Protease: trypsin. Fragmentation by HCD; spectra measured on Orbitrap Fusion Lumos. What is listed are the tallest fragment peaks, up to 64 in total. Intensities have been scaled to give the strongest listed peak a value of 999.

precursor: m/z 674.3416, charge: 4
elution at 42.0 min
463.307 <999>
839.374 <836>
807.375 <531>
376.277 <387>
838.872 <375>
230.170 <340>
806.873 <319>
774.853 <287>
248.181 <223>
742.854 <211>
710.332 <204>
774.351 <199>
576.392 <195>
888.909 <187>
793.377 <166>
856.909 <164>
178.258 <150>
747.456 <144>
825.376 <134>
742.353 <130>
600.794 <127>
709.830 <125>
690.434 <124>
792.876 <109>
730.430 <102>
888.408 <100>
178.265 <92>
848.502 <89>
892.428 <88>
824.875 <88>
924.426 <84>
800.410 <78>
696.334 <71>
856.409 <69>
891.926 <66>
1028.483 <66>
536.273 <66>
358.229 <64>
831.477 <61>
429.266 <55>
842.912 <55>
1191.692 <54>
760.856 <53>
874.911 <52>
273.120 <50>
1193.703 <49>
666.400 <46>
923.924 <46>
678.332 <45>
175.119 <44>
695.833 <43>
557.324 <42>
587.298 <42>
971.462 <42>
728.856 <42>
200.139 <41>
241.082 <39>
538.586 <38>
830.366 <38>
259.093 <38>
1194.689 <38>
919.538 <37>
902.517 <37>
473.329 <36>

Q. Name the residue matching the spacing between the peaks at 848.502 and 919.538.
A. A gap of 71.036 fits alanine (A), residue mass 71.037.

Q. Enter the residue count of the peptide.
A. Number of residues: 20.

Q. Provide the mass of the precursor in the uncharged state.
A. Multiplying (m/z − 1.00728) by 4 gives a neutral mass of 2693.337 Da.

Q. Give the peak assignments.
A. 376.277: y1 +K[+229.1629]; 463.307: y2 +S; 576.392: y3 +L; 690.434: y4 +N; 747.456: y5 +G; 848.502: y6 +T; 919.538: y7 +A; 358.229: b1 +[+229.1629]-Q; 429.266: b2 +A; 557.324: b3 +Q; 800.410: b5 +QD; 536.273: b7++ +RD; 600.794: b8++ +E; 709.830: b10++ +M[+15.9949]A; 774.351: b11++ +E; 838.872: b12++ +E; 888.408: b13++ +V; 923.924: b14++ +A; 730.430: y5-NH3; 831.477: y6-NH3; 902.517: y7-NH3; 830.366: b12-NH3++; 273.120: int. TGN; 230.170: tag ion; 710.332: b10++ isotope; 774.853: b11++ isotope; 888.909: b13++ isotope; 924.426: b14++ isotope

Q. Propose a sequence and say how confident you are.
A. [+229.1629]-QAQQDRDEM[+15.9949]AEEVATGNLSK[+229.1629]
Probability correct: 0.99
Not ruled out: none

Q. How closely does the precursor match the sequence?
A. The expected m/z is 674.3406, making the error +1.5 ppm.

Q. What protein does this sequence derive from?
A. Myosin, heavy polypeptide 14 (A0A8C2LEB2), residues 1757 to 1776 (not unique: other genes encoding it, 4).

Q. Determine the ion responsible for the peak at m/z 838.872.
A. The identity of the m/z 838.872 peak is b12++: the first 12 residues (QAQQDRDEMAEE), charge 2+.